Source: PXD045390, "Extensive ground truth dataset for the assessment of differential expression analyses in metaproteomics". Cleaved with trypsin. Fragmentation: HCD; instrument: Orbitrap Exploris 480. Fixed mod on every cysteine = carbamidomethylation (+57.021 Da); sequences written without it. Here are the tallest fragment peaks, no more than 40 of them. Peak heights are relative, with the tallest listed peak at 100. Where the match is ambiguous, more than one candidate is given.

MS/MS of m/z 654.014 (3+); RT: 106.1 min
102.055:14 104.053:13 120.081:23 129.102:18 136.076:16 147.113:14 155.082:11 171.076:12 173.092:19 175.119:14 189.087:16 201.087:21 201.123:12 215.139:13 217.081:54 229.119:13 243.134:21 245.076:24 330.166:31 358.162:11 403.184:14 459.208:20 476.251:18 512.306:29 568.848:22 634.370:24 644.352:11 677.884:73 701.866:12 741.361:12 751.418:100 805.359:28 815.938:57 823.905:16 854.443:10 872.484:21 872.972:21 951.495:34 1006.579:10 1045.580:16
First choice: TDLEFSMLPQLGTRPVR (prob. 0.99)
Molecular formula: C86H142N24O26S | Calculated monoisotopic mass: 1959.0248 Da | Intensity explained: 64% | Cleavages seen: 8 of 16 | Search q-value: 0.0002 | Order not shown by the fragments: T1-D2, P9-V16
Peak labels: immonium E at 102.055, immonium M at 104.053, immonium F at 120.081, y1 at 175.119, a2 at 189.087, int. DL-CO at 201.123, int. LE-CO at 215.139, b2 at 217.081, int. DL at 229.119, int. LE at 243.134, b3 at 330.166, int. DLE at 358.162, b4 at 459.208, y9^2 at 512.306, y10^2 at 568.848, y11^2 at 634.370, y12^2 at 677.884, y13^2 at 751.418, y14^2 at 815.938, y15^2 at 872.484, y9-NH3 at 1006.579